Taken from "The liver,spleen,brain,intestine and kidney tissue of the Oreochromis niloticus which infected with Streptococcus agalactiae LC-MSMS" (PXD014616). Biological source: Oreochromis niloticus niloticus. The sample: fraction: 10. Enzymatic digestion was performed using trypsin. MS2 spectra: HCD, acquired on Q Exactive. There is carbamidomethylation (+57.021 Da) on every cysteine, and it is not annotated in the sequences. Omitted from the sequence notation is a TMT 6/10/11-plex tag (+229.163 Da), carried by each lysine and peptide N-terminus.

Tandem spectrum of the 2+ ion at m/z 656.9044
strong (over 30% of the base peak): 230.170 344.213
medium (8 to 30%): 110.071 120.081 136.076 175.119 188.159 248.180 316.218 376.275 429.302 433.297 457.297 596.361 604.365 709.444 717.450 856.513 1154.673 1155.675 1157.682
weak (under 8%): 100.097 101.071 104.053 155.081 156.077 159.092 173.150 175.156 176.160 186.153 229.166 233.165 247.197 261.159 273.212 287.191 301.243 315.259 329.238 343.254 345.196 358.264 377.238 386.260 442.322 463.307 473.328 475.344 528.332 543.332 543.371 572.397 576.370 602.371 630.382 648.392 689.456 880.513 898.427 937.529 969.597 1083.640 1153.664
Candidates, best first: {"NIFIYGK": "confident"}
Modifications: only the fixed ones
Molecular formula: C58[13C]8H103N11[15N]2O14
Explained intensity: 62%
Cleavages seen: 6 of 6
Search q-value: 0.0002
Protein: m7GpppX diphosphatase (DCPS, I3KFK5)
Organism: Oreochromis niloticus
Neutral mass: 1311.794 Da
Peaks accounted for: y1 (376.275); y2 (433.297); y3 (596.361); y4 (709.444); y5 (856.513); y6 (969.597); b1 (344.213); b2 (457.297); b3 (604.365); b4 (717.450); b5 (880.513); b6 (937.529); y1-H2O (358.264); a1 (316.218); a2 (429.302); a3 (576.370); a4 (689.456); p-NH3²⁺ (648.392); IF-CO internal (233.165); IF internal (261.159); immonium F (120.081); immonium Y (136.076); cleaved tag (230.170)